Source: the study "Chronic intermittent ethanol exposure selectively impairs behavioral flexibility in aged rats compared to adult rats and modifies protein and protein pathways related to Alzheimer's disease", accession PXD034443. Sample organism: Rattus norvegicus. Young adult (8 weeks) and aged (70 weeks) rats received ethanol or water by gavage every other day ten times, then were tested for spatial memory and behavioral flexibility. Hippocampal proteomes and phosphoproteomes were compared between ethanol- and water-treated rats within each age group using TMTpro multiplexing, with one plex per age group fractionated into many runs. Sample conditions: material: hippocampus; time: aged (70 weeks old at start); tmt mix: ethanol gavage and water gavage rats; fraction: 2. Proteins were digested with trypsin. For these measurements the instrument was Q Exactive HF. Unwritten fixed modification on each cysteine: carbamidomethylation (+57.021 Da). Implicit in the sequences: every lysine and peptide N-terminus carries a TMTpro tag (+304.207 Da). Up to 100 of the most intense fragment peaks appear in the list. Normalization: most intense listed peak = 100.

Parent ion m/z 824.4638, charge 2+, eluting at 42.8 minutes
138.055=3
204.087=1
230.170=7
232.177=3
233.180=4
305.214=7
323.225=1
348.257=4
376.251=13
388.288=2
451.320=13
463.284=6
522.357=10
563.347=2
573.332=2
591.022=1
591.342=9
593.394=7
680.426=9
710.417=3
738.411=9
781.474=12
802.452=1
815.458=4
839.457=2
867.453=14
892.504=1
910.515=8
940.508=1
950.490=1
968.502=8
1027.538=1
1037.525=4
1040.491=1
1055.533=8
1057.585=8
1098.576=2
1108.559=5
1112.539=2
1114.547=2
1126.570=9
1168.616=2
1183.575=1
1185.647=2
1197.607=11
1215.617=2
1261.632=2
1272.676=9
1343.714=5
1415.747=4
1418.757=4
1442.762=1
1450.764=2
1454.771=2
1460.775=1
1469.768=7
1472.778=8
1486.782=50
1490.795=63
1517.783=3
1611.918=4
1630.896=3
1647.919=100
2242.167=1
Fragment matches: {"451.320": "y(1)", "522.357": "y(2)", "593.394": "y(3)", "680.426": "y(4)", "781.474": "y(5)", "910.515": "y(6)", "1057.585": "y(7)", "1185.647": "y(8)", "1272.676": "y(9)", "376.251": "b(1)", "463.284": "b(2)", "591.342": "b(3)", "738.411": "b(4)", "867.453": "b(5)", "968.502": "b(6)", "1055.533": "b(7)", "1126.570": "b(8)", "1197.607": "b(9)", "892.504": "y(6)-H2O", "1168.616": "y(8)-NH3", "573.332": "b(3)-H2O", "950.490": "b(6)-H2O", "1037.525": "b(7)-H2O", "1108.559": "b(8)-H2O", "348.257": "a(1)", "563.347": "a(3)", "710.417": "a(4)", "839.457": "a(5)", "940.508": "a(6)", "1027.538": "a(7)", "1098.576": "a(8)", "815.458": "precursor-H2O 2+", "1647.919": "precursor", "305.214": "cleaved tag"}
Call: ASQFETSAAK
Confidence in the match: very strong, 99%
Also possible: none close
Formula: C60[13C]14H120N14[15N]4O23 | Precursor mass error: +0.3 ppm | Share of listed intensity explained: 62% | Cleavages seen: 9 of 9 | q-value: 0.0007 | Precursor neutral mass: 1646.913 Da | Peptide ends: one end was not made by the enzyme | Residues whose order the peaks leave open: none